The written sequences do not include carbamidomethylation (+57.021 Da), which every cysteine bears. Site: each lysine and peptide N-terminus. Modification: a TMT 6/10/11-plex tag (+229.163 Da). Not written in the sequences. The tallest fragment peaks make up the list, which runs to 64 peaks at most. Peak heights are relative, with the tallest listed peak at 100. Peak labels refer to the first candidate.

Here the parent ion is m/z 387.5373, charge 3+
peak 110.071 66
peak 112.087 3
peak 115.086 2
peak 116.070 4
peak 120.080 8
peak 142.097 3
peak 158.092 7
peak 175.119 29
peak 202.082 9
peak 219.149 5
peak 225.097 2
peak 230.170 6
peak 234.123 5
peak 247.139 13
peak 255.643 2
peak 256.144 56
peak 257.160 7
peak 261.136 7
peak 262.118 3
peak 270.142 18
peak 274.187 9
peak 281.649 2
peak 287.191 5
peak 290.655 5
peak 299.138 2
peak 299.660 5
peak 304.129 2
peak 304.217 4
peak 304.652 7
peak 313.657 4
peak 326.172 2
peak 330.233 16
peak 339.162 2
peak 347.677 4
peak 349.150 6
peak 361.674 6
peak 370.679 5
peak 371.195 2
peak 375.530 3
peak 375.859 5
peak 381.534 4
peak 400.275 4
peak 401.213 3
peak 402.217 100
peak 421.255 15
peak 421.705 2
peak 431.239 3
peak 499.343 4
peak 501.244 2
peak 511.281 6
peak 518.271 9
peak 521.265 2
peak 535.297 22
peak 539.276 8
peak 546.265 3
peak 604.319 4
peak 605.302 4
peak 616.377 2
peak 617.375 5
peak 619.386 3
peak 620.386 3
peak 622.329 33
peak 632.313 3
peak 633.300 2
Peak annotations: 110.071 = H immonium, 112.087 = R-NH3 immonium, 120.080 = F immonium, 158.092 = y1-NH3+, 175.119 = y1+, 202.082 = int(SN), 225.097 = int(HS), 230.170 = tag ion, 234.123 = int(NF-CO), 257.160 = y2-NH3+, 261.136 = b3-H2O++, 262.118 = int(NF), 270.142 = b3++, 274.187 = y2+, 287.191 = b1+, 304.652 = b4-H2O++, 313.657 = b4++, 349.150 = int(SNF), 361.674 = b5-H2O++, 370.679 = b5++, 371.195 = y6-H2O++, 381.534 = parent-H2O+++, 402.217 = b2+, 421.255 = y3+, 511.281 = a3+, 518.271 = y4-NH3+, 521.265 = b3-H2O+, 535.297 = y4+, 539.276 = b3+, 604.319 = y5-H2O+, 605.302 = y5-NH3+, 622.329 = y5+
Proposed peptide: GDHSNFVR [99%]
Mods: only the fixed ones; Chemical formula: C47[13C]4H78N15[15N]O15; Theoretical neutral mass: 1159.5937 Da; Matched intensity: 71%; Cleavages seen: 7 of 7; Protein: Glucose-6-phosphate 1-dehydrogenase (CTHT_0057650, G0SCL4); Residues: 430-437; Taxon: Chaetomium thermophilum; Stretches of unproven order: none

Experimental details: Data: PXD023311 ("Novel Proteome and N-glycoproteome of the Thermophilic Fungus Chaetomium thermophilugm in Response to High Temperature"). The sample is from Thermochaetoides thermophila. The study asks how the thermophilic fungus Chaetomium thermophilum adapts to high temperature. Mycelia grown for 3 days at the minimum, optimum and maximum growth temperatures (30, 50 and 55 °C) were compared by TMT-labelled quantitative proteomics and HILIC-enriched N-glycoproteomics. Experimental condition: strain: CGMCC 3.17990; material: mycelium; medium: CCM medium; time: 3 days growth; temperature: 30, 50 and 55 °C mixed in one TMT set; fraction: 16. Digested with trypsin. Note that the data were acquired on Q Exactive Plus with HCD fragmentation.